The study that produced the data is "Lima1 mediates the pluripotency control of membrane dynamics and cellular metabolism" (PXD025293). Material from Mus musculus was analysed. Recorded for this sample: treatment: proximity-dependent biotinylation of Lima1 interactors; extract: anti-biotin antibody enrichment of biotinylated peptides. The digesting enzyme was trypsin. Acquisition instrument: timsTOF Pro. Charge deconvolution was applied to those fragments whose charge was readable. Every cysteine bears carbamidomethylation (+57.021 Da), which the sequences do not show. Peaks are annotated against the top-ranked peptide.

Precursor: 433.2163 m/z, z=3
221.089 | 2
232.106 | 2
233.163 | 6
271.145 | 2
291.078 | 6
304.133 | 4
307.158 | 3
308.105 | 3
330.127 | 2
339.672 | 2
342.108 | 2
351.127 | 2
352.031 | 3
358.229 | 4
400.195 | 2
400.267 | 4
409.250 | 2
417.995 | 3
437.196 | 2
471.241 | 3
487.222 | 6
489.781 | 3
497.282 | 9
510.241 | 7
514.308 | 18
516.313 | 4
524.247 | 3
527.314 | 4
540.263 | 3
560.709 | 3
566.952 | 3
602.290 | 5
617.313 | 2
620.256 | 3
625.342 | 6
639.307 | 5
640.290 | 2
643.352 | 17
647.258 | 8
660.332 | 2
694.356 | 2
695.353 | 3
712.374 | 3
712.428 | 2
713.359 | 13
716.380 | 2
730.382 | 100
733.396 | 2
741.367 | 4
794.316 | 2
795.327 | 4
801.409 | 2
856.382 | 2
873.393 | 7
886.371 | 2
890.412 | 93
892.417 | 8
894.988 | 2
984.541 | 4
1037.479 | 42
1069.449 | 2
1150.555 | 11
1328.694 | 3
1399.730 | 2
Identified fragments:
- 400.267: y3
- 514.308: y4
- 643.352: y5
- 730.382: y6
- 890.412: y7
- 1037.479: y8
- 1150.555: y9
- 497.282: y4-NH3
- 625.342: y5-H2O
- 712.374: y6-H2O
- 713.359: y6-NH3
- 873.393: y7-NH3
- 437.196: y7-NH3^2
- 510.241: y8-H2O^2
- 233.163: a2
- 308.105: int. FC
- 400.195: int. ENR
- 487.222: int. SENR
Best match: FLFCSENRPK
Estimated confidence: almost certain, 99%
Modified residues: only the fixed ones; Monoisotopic mass: 1296.6285 Da; Precursor mass error: -1.1 ppm; Intensity explained: 72%; Bonds covered: 7 of 9; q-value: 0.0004; Source protein: High mobility group protein B2 (Hmgb2, P30681); Position in protein: 103-112; Protein's organism: Mus musculus; Neutral mass: 1296.627 Da; Termini: one end was not made by the enzyme; Stretches of unproven order: R8-K10